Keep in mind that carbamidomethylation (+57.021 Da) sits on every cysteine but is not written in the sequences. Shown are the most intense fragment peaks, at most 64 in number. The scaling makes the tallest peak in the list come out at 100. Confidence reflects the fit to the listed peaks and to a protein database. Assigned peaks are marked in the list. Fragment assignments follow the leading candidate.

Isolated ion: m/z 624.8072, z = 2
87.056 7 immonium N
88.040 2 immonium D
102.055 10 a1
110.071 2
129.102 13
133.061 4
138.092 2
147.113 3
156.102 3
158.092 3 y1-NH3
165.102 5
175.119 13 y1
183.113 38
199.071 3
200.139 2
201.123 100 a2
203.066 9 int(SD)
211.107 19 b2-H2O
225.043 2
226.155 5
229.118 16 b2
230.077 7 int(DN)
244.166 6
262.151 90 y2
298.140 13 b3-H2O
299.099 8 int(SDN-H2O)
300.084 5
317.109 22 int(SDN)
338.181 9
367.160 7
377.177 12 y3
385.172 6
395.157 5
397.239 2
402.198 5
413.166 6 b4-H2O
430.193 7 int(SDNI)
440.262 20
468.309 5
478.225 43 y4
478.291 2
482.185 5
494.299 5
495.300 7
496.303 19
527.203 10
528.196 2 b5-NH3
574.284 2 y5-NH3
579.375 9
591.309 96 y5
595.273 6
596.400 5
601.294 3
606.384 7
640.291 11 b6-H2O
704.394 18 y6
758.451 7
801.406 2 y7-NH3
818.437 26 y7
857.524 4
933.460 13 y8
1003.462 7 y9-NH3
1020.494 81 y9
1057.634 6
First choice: EVSDNILTN[+0.9840]SR, 0.99
PTMs: deamidation on N9
Elemental formula: C50H85N15O22
Calculated monoisotopic mass: 1247.5994 Da
Precursor mass error: +0.4 ppm
Intensity explained: 72%
Backbone bonds with an ion: 9 of 10

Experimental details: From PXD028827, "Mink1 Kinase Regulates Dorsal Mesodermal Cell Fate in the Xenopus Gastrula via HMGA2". Sample from Xenopus tropicalis. Sample details: material: whole embryo lysate, soluble fraction; genotype: mink1 crispant; treatment: Cas9 with mink1 sgRNA injection; time: stage 11.5. Acquisition was done on LTQ Orbitrap Elite.